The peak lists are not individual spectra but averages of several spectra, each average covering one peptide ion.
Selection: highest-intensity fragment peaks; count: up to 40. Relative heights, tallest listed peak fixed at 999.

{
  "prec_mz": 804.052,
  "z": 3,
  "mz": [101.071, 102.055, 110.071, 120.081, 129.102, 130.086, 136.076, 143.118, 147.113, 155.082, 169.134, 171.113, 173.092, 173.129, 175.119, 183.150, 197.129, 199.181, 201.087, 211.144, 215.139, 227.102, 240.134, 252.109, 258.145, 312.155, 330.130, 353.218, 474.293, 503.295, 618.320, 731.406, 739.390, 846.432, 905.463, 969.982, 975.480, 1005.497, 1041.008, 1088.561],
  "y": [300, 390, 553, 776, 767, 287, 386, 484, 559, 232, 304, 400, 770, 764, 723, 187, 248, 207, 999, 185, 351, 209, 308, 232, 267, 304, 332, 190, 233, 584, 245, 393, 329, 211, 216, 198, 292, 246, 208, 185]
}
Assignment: AEEAAEMAISSPLLEDIDLSGAR with a sodium ion in place of a proton (+21.982 Da); the site is not settled (probable)
Fragment matches: b2 (201.087) | a2 (173.092) | y1 (175.119) | y5 (503.295) | y7 (731.406) | imm E (102.055) | b3 (330.130) | LSG-18 internal (240.134) | LSG internal (258.145) | y19(2+) (1005.497) | y6 (618.320) | y17(2+) (905.463) | y8 (846.432) | y20(2+) (1041.008) | y18(2+) (969.982)

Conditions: Sampled organism(s): Escherichia coli. Fragmentation by HCD.